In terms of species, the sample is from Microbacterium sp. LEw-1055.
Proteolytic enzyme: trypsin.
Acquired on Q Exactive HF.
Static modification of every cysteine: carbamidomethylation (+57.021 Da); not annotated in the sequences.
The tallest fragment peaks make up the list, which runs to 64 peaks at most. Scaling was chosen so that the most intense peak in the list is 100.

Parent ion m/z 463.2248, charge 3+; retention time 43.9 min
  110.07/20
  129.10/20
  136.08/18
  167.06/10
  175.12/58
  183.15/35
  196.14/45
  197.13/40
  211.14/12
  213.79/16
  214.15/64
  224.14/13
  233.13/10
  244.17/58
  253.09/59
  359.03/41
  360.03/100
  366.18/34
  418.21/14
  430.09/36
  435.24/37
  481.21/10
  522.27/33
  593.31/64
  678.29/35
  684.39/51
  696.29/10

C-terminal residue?
That is arginine (R).

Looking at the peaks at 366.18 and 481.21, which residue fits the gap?
A residue mass of 115.03, that of aspartate (D), matches the observed gap of 115.03.

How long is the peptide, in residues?
Length: 13 residues.

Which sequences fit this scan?
DHLDAGSVASPYR (confidence 99%)

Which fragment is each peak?
y1 +R (175.12), y3 +PY (435.24), y4 +S (522.27), y5 +A (593.31), b2 +DH (253.09), b3 +L (366.18), b4 +D (481.21), y3-17 (418.21), b7-18 (678.29), immonium H (110.07), immonium Y (136.08)

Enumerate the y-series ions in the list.
y1, y3, y4 and y5.

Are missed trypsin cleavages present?
It has none.

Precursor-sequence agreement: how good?
The mass error is -0.2 ppm, as the calculated m/z is 463.2249.

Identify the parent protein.
Urocanate hydratase (hutU, A0A2T7W1M6, Microbacterium testaceum), residues 450 to 462; it is shared, with other genes numbering 1.